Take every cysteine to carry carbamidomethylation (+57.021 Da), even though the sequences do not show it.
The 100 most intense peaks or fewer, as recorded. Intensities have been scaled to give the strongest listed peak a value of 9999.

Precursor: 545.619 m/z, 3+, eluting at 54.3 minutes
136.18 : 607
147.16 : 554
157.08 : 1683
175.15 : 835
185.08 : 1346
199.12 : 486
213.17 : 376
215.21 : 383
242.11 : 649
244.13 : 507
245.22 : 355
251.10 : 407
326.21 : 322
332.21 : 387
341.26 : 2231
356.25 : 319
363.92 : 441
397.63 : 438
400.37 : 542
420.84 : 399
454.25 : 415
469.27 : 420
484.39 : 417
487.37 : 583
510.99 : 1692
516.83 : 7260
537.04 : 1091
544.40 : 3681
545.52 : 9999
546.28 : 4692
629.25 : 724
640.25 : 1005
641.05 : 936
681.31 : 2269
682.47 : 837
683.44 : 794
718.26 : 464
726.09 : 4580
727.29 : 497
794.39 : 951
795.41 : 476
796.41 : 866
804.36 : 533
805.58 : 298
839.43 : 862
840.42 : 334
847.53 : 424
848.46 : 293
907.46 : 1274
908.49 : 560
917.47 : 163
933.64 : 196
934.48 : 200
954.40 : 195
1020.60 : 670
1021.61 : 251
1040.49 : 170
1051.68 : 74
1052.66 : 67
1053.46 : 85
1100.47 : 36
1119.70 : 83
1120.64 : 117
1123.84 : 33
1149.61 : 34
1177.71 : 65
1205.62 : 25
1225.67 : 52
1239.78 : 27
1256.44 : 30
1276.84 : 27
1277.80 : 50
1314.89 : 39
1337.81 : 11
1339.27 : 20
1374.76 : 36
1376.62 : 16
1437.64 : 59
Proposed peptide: SPGNCVLLLHGSPQR [0.99]
Molecular formula: C69H115N23O21S; Theoretical neutral mass: 1633.8359 Da; Matched intensity: 48%; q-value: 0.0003; Source protein: C-type mannose receptor 2 (mrc2, A0A286YBI9); Position in protein: 1069-1083; Organism: Danio rerio; Residues the ladder does not order: H10-G11, P13-Q14
Assigned peaks:
175.15  y1
400.37  y3
487.37  y4
244.13  y4^2
681.31  y6
794.39  y7
397.63  y7^2
907.46  y8
454.25  y8^2
1020.60  y9
510.99  y9^2
1119.70  y10
640.25  y11^2
726.09  y13^2
516.83  y14^3
185.08  b2
242.11  b3
356.25  b4
954.40  b9
157.08  a2 or y1-H2O
341.26  y6^2 or y9^3
682.47  y6 M+1
795.41  y7 M+1
908.49  y8 M+1
1021.61  y9 M+1

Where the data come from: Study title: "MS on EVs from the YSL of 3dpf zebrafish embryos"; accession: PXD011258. Organism: Danio rerio. Recorded for this sample: material: extracellular vesicles. Digestion of the proteins employed trypsin. How were the spectra acquired? On LTQ Orbitrap, using HCD. Fragment m/z values are accurate only to about 0.5.